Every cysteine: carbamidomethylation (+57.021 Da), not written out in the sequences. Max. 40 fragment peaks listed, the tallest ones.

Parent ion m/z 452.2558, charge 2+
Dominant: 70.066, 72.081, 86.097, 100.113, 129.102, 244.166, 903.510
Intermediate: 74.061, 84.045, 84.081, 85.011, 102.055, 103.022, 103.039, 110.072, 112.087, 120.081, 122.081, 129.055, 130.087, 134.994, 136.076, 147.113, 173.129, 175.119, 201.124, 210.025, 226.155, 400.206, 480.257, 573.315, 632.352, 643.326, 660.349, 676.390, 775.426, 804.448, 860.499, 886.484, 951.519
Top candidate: [+43.0058]-RIPYSPK, more likely than not, 75% / something else, less likely, 25%
Ions assigned:
| m/z | ion |
|---|---|
| 86.097 | Imm-L/I |
| 70.066 | Imm-P |
| 129.102 | y1-H2O |
| 244.166 | y2 |
| 903.510 | prec |
| 84.081 | Imm-K-NH3 |
| 147.113 | y1 |
| 660.349 | b5 |
| 136.076 | Imm-Y |
| 130.087 | y1-NH3 |
| 226.155 | y2-H2O |
| 573.315 | b4 |
| 632.352 | a5 |
| 643.326 | b5-NH3 |
| 112.087 | Imm-R-NH3 |

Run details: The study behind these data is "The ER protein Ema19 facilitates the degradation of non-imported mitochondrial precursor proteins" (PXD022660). The study's record names Chlamydomonas reinhardtii and Saccharomyces cerevisiae. Recorded for this sample: material: cell lysate; medium: full medium with 2% glucose; extract: GFP-Trap co-immunoprecipitation, on-bead tryptic digest. enzyme=trypsin. Acquired on Q Exactive HF. The peak lists were processed by MaxQuant, which moves fragments of known charge to their 1+ m/z.